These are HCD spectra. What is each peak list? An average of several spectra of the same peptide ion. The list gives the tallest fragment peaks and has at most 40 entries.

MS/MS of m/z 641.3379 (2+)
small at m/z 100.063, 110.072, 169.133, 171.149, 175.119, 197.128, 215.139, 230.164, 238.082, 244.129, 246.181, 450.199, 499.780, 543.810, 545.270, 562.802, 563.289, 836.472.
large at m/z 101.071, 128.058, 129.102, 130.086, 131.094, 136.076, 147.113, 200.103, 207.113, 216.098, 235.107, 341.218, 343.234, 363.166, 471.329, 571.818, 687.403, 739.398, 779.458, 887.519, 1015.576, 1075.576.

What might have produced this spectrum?
YAQSL(diox)TDKPVK
Probability correct: 0.99

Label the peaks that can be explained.
101.07 imm(Q)
129.10 y1-H2O
130.09 y1-NH3
136.08 imm(Y)
147.11 y1
169.13 int PV-CO
197.13 int PV
200.10 int AQ
207.11 a2
216.10 int QS
235.11 b2
244.13 int DK
246.18 y2
343.23 y3
363.17 b3
450.20 b4
471.33 y4
687.40 y6

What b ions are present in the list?
b2, b3 and b4.

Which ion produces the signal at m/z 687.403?
m/z 687.403: y6, the last 6 residues (TDKPVK), charge 1+.